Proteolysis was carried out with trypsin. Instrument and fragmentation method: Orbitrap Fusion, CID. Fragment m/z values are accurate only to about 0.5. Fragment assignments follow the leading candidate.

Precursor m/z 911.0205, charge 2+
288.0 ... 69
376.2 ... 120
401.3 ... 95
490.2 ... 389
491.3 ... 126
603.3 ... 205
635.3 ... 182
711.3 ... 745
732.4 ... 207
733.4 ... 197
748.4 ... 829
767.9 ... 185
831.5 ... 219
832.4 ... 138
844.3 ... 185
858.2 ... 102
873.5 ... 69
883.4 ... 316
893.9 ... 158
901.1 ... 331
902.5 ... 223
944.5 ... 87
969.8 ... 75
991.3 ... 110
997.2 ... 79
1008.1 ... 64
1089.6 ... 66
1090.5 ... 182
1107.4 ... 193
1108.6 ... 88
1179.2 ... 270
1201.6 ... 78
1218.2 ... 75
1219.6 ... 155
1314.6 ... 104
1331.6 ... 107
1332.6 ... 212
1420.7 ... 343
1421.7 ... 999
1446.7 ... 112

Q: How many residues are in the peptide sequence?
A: Peptide length = 14 residues.

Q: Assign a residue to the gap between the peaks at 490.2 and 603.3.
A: With a residue mass of 113.1, leucine or isoleucine (L/I) matches the gap of 113.1.

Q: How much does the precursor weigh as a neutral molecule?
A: M = (m/z − 1.00728) × 2 = 1820.026 Da.

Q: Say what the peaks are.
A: 376.2: y1, 490.2: y2, 603.3: y3, 732.4: y4, 831.5: y5, 944.5: y6, 1107.4: y7, 1420.7: y10, 711.3: y10 2+, 767.9: y11 2+, 288.0: b3, 401.3: b4, 1331.6: b12, 1090.5: y7-NH3, 1201.6: b11-NH3, 491.3: y2 isotope, 832.4: y5 isotope

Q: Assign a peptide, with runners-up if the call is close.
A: SSLLPTDYLVEINK(+229.16)
Probability: 90%
Other possibilities: none close

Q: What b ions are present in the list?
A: b3, b4 and b12.

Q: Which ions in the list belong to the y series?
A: y1, y2, y3, y4, y5, y6, y7, y10 and y11.

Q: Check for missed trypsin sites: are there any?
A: The peptide contains none.